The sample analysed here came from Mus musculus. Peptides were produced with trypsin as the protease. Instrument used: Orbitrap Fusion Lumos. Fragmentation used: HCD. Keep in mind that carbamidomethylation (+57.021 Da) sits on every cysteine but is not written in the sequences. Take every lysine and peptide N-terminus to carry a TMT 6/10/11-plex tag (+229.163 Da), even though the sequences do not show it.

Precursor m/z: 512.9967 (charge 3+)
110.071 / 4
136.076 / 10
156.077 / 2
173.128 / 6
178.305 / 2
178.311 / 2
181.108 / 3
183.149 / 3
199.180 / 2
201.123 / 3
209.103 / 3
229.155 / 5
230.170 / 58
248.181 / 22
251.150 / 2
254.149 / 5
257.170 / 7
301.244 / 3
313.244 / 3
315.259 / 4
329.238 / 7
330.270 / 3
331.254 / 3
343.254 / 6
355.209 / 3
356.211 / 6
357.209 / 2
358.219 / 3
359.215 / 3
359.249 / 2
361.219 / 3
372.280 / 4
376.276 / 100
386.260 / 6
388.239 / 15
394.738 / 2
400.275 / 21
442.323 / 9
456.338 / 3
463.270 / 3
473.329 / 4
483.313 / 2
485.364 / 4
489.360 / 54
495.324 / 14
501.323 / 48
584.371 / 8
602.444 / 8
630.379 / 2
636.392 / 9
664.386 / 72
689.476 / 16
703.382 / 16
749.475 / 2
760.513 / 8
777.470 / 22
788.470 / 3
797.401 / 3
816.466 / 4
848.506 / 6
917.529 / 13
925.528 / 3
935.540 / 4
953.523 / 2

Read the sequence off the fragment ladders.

Precursor m/z = 512.9967, charge = 3+, neutral mass = 1535.968 Da.

y series read C-terminus first; origin at water plus a proton (19.018):
y1 376.276: +357.258 = K(+229.16)
y2 489.360: +113.084 = L/I
y3 602.444: +113.084 = L/I
y4 689.476: +87.032 = S
y5 760.513: +71.037 = A
Last y ion to MH+: 776.46 = a gap of unknown composition

The b-ion series, read from the N-terminus, with a start of 1.007 (one proton):
b2 388.239: +387.232 = a gap consistent with A + S, or G + T, after taking off the terminal +229.16
b3 501.323: +113.084 = L/I
b4 664.386: +163.063 = Y
b5 777.470: +113.084 = L/I
b6 848.506: +71.036 = A
b7 935.540: +87.034 = S
Final b -> MH+ less water: 583.42 = a gap of unknown composition

Together the steps give <gap 387.232>LYLASLLK, with each open stretch written as its mass. L stands for leucine or isoleucine, which have the same mass.

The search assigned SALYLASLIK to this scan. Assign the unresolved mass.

387.232 = (+229.16)-SA (calculated 387.232)
Whole peptide: calculated 1535.969 Da, measured 1535.968.

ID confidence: confident
Peak annotations: immonium Y 136.076 | internal-SL-28 173.128 | internal-SL 201.123 | intact tag 230.170 | y1-17 359.249 | y1 376.276 | b2 388.239 | a3 473.329 | b3-18 483.313 | y2 489.360 | b3 501.323 | y3 602.444 | a4 636.392 | b4 664.386 | y4 689.476 | a5 749.475 | y5 760.513 | b5 777.470 | b6 848.506 | b7-18 917.529 | b7 935.540